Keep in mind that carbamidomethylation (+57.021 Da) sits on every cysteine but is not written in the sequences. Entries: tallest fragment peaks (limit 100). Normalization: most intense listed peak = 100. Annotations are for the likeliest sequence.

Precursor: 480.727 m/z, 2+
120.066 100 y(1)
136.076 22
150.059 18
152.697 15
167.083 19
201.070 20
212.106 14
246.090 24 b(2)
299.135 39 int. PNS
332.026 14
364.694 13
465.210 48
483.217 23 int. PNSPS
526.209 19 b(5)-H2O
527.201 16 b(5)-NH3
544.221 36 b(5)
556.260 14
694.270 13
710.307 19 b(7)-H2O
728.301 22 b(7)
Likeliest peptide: MNPNSPSIT
How sure: 0.98
Mods: none | Elemental formula: C39H65N11O15S | Calculated monoisotopic mass: 959.4382 Da | Backbone bonds with an ion: 4 of 8 | Protein's organism: Homo sapiens | Observed mass: 959.439 Da | Cleavage: one end was not made by the enzyme

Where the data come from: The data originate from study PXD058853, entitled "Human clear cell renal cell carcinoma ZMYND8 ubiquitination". The sample was prepared from Homo sapiens. The protein sample was treated with trypsin for digestion. Spectra were acquired on LTQ Orbitrap Elite. Note that fragments of known charge are reported as if singly charged.